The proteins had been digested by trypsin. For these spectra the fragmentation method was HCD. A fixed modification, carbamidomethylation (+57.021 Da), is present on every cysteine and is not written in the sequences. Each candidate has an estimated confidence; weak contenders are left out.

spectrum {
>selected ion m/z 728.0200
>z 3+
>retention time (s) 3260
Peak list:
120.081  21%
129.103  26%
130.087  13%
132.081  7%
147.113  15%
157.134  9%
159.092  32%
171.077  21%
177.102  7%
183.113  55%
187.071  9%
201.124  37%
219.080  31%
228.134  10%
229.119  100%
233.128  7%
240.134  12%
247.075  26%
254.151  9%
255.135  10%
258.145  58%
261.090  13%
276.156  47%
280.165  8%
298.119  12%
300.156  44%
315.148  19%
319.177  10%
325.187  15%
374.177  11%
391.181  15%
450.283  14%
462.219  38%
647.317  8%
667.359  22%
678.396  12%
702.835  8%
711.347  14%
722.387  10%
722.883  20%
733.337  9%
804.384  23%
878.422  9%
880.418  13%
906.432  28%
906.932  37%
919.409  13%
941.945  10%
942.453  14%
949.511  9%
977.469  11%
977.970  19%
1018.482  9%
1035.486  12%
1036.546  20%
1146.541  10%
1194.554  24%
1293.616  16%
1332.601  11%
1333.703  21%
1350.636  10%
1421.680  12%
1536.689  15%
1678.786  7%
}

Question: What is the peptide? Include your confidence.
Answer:
1) LDAAGFWQVWQRFDADEK 99%

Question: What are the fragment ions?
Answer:
* 120.081 = Imm-F
* 129.103 = y1-H2O
* 130.087 = y1-NH3
* 147.113 = y1
* 159.092 = Imm-W
* 187.071 = internal DA
* 201.124 = a2
* 228.134 = internal QV
* 229.119 = b2
* 258.145 = y2-H2O
* 276.156 = y2
* 300.156 = b3
* 315.148 = internal WQ
* 391.181 = y3
* 462.219 = y4
* 647.317 = y10++
* 702.835 = y11-NH3++
* 711.347 = y11++
* 804.384 = y12++
* 880.418 = y7
* 906.432 = y14++
* 906.932 = y14++ isotope
* 941.945 = y15++
* 942.453 = y15++ isotope
* 977.469 = y16++
* 977.970 = y16++ isotope
* 1194.554 = y9
* 1293.616 = y10
* 1421.680 = y11

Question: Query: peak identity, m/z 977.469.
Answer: You are looking at y16++ at m/z 977.469, which corresponds to the last 16 residues (AAGFWQVWQRFDADEK), charge 2+.

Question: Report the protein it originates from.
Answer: Secretagogin (SCGN, O76038), residues 12 to 29.